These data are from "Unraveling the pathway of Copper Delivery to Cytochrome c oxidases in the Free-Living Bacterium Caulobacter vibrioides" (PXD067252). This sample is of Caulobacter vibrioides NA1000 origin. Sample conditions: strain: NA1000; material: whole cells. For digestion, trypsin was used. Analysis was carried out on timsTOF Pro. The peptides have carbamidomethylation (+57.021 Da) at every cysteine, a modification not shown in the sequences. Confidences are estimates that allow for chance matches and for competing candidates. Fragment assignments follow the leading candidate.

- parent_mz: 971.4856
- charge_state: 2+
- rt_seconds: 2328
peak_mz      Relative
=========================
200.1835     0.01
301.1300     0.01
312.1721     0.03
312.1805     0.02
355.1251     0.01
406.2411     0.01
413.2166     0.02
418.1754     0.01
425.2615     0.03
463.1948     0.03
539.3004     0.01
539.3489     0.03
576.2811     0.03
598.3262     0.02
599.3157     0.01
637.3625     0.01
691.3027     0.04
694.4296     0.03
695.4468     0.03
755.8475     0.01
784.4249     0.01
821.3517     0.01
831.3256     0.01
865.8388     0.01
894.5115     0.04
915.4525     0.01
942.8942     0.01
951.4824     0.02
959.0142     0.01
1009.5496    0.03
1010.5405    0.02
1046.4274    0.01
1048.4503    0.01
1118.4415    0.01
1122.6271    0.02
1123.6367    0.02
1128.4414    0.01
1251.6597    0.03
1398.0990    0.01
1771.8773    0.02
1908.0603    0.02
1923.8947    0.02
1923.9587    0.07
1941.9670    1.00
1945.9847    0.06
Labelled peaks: 312.1805 y2, 425.2615 y3, 694.4296 y6, 894.5115 y8, 1009.5496 y9, 1122.6271 y10, 1251.6597 y11, 1771.8773 y16, 413.2166 b5, 576.2811 b6, 691.3027 b7, 1048.4503 b10, 1941.9670 parent, 1123.6367 y10 13C
Proposed sequence: IGGNAYDELDEAGVLLHR
Est. probability: 99%
Mods: none | Chemical formula: C84H132N24O29 | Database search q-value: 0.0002 | Taxon: Caulobacter vibrioides | Termini: one end was not made by the enzyme | Order not fixed by the main ion series: I1-G2, G3-A5, E11-A12, G13-L15, H17-R18